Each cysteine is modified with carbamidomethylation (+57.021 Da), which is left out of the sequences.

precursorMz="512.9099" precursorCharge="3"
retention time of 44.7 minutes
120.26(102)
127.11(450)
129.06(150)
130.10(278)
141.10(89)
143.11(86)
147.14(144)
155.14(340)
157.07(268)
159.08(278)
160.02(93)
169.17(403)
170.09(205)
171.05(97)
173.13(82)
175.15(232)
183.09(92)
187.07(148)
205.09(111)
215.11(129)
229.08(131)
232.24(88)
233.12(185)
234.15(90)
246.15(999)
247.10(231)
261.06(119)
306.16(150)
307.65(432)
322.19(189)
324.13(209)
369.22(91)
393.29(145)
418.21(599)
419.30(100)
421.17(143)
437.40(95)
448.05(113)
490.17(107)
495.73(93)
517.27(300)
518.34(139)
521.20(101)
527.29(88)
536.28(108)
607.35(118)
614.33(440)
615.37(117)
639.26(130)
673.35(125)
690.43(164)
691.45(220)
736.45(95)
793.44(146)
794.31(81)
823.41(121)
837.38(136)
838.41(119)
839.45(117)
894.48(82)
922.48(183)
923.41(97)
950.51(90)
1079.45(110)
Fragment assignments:
147.14  y1
536.28  y4
673.35  y5
950.51  y7
1079.45  y8
155.14  b2
129.06  y1-H2O
130.10  y1-NH3
127.11  a2
120.26  imm F
Candidates, best first: {"GPATMENYHFLEK": "very likely"}
Elemental formula: C69H101N17O21S; Monoisotopic mass: 1535.7079 Da; Bond coverage: 6 of 12; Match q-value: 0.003; Source protein: catalase (MSMEI_6071, I7GAC8); Residues: 39-51; Precursor neutral mass: 1535.708 Da; Order not fixed by the main ion series: G1-P2, A3-M5, N7-Y8, F10-E12

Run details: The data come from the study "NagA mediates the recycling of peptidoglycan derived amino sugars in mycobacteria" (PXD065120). This one is from Mycolicibacterium smegmatis. Conditions of this sample: material: whole cells; medium: Middlebrook 7H9; time: mid-exponential phase (OD600 0.8); genotype: wild type. Proteins were cut into peptides with trypsin. The peptides were measured on Orbitrap Fusion. Fragment masses are of low resolution, good to about 0.5 m/z.